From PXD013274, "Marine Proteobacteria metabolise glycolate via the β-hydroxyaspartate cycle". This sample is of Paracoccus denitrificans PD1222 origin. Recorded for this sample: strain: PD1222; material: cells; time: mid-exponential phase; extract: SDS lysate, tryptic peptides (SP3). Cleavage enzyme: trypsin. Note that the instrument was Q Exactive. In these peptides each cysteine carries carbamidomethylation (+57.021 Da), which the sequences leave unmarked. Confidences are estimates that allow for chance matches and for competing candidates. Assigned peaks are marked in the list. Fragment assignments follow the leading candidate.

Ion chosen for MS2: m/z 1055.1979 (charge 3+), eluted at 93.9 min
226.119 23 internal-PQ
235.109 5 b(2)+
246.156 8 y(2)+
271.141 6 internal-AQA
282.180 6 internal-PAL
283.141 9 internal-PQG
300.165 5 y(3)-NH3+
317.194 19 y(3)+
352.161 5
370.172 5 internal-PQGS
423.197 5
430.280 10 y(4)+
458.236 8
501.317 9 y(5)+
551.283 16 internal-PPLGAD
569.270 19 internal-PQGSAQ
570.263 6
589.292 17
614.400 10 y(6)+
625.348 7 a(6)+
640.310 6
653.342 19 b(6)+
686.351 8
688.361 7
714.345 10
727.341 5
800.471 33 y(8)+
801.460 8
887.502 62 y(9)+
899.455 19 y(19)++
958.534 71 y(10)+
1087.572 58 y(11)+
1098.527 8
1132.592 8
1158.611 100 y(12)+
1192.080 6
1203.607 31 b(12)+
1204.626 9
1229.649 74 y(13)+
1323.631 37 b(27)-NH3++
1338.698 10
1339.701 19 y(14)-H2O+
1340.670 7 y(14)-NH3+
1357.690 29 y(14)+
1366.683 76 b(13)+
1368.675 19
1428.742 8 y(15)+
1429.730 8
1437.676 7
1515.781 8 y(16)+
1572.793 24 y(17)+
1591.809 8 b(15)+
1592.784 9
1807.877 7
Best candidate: SFPALHPPLGADYPQGSAQAAEASGELALAAR 99%
Mods: none
Precursor mass error: -0.5 ppm
Protein: Alpha-2-macroglobulin domain protein (Pden_2364, A1B4L0)
Position in protein: 137-168
Organism: Paracoccus denitrificans
Stretches of unproven order: S1-F2, P3-H6, P7-D12, P14-Q15, G25-E26, A31-R32